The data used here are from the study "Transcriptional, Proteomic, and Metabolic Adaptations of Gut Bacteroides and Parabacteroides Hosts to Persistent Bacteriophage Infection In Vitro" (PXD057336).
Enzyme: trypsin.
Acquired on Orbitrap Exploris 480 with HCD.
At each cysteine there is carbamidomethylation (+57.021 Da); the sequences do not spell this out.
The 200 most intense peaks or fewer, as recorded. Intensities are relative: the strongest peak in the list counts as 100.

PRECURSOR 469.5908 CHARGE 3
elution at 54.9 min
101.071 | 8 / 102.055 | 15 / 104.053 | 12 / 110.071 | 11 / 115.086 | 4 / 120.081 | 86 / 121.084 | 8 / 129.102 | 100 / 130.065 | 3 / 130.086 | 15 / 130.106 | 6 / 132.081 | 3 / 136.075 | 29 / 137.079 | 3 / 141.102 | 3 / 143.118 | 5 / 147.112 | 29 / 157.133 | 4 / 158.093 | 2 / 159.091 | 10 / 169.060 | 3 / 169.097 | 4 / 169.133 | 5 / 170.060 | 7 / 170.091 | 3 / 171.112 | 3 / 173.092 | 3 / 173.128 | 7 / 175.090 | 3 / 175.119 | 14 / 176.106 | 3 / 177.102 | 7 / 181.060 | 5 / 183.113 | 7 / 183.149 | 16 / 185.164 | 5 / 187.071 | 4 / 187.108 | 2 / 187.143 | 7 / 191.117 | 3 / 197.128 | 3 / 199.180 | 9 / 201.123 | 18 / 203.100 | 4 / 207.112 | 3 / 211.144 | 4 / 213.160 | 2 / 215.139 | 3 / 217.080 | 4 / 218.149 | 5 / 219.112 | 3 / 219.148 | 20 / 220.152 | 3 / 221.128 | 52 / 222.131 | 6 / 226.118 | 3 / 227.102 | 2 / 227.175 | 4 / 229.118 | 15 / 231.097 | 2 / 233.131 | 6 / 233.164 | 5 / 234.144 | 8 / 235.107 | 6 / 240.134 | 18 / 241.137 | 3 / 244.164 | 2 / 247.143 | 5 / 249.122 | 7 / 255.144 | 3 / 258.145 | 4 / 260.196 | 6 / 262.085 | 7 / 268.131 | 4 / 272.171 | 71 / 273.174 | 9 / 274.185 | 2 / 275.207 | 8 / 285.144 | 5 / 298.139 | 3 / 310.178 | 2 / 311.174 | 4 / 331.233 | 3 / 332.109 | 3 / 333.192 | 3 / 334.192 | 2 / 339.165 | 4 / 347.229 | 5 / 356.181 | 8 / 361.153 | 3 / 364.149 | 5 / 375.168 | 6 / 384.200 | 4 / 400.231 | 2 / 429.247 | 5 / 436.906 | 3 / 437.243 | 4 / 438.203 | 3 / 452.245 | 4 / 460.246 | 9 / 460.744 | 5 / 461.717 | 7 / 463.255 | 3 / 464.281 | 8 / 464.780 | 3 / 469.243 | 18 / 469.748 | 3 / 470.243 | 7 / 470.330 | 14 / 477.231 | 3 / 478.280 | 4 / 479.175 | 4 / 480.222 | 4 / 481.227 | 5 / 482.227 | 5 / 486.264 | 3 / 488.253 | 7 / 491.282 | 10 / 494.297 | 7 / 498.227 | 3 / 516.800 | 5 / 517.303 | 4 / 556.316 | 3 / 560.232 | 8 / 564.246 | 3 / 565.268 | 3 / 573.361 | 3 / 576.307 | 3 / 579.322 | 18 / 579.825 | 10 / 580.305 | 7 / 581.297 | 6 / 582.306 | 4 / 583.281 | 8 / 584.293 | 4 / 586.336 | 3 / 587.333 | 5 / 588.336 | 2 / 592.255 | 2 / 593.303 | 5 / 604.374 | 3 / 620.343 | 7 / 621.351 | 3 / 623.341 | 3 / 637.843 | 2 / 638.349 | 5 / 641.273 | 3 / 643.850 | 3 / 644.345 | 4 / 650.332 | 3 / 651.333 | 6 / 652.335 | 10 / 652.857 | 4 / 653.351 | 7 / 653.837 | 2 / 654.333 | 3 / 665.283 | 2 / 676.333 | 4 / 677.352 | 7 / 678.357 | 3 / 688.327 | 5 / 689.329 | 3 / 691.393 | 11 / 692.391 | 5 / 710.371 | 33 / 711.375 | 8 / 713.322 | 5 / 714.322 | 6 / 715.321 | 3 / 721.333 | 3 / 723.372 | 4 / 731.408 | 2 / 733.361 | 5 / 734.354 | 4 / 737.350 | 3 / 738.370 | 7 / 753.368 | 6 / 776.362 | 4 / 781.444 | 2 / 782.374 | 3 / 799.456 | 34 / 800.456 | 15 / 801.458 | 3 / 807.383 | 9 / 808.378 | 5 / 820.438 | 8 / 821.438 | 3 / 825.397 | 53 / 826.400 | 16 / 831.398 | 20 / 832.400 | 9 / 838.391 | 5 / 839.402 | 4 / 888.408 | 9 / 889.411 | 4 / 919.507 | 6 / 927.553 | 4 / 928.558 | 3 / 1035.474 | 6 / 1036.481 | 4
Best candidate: NM(ox)LIVESLTDKK, probable, 90%
Precursor error: +1.4 ppm; Bond coverage: 8 of 11; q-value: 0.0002; Observed mass: 1405.751 Da
Labelled peaks:
| m/z | ion |
|---|---|
| 147.112 | y(1) |
| 275.207 | y(2) |
| 491.282 | y(4) |
| 691.393 | y(6) |
| 820.438 | y(7) |
| 919.507 | y(8) |
| 516.800 | y(9)++ |
| 262.085 | b(2) |
| 375.168 | b(3) |
| 488.253 | b(4) |
| 129.102 | y(1)-H2O |
| 130.086 | y(1)-NH3 |
| 187.108 | y(3)-NH3++ |
| 587.333 | y(5)-NH3 |
| 638.349 | y(11)-NH3++ |
| 102.055 | Imm-E |
| 104.053 | Imm-M |
| 130.106 | y(1)-H2O iso1 |
| 517.303 | y(9)++ iso1 |
| 588.336 | y(5)-NH3 iso1 |
| 692.391 | y(6) iso1 |
| 821.438 | y(7) iso1 |
Probable second peptide in the scan: IDSEFLSK [z=2] - b(2) 229.118, y(2) 234.144, y(3) 347.229, y(4) 494.297, y(5) 623.341, y(6) 710.371, y(7) 825.397